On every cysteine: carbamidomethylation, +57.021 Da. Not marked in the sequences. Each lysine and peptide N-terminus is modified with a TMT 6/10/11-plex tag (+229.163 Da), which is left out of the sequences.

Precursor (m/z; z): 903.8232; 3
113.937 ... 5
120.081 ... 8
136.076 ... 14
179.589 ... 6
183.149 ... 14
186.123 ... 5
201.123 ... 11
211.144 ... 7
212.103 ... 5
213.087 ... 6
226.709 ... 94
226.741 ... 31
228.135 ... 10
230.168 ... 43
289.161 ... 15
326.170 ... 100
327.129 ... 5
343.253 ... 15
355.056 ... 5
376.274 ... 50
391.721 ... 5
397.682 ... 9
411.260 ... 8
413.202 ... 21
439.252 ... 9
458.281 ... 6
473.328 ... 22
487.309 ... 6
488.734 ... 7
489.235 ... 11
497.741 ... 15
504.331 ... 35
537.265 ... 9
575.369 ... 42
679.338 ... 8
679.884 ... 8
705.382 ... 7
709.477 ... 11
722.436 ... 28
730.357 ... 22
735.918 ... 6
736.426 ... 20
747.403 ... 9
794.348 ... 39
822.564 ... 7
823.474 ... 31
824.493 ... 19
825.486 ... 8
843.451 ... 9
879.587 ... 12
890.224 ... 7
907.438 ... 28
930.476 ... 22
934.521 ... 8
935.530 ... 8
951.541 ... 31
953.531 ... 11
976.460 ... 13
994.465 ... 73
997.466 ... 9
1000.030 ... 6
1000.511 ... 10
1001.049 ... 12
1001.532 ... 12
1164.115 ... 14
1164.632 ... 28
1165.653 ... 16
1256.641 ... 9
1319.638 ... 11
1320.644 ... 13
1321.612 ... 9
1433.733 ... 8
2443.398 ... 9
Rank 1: ASM[Oxidation]GSDLSPLDLINVQTFAQK, 0.99
Modified residues: oxidation on M3; Elemental formula: C113[13C]8H199N27[15N]2O38S; Intensity explained: 55%; Backbone bonds with an ion: 11 of 20; Stretches of unproven order: A1-D6, P9-D11, N14-V15
Annotated peaks: y1 (376.27); y2 (504.33); y3 (575.37); y4 (722.44); y5 (823.47); y6 (951.54); y8 (1164.63); b6 (794.35); b7 (907.44); b8 (994.47); b11 (1319.64); y2-NH3 (487.31); y6-NH3 (934.52); b6-CH4SO (730.36); b8-CH4SO (930.48); b8-H2O (976.46); internal PLD (326.17); internal LSPL (411.26); internal DLSP (413.20); internal PLDL (439.25); imm(F) (120.08); cleaved tag (230.17); y6-NH3 M+1 (935.53); y8 M+1 (1165.65); b11 M+1 (1320.64)

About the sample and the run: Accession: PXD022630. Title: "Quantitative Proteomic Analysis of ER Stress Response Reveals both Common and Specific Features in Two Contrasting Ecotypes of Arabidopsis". Species: Arabidopsis thaliana. The sample: material: whole seedlings. Proteolytic enzyme: trypsin. MS/MS on Q Exactive, fragmentation by HCD.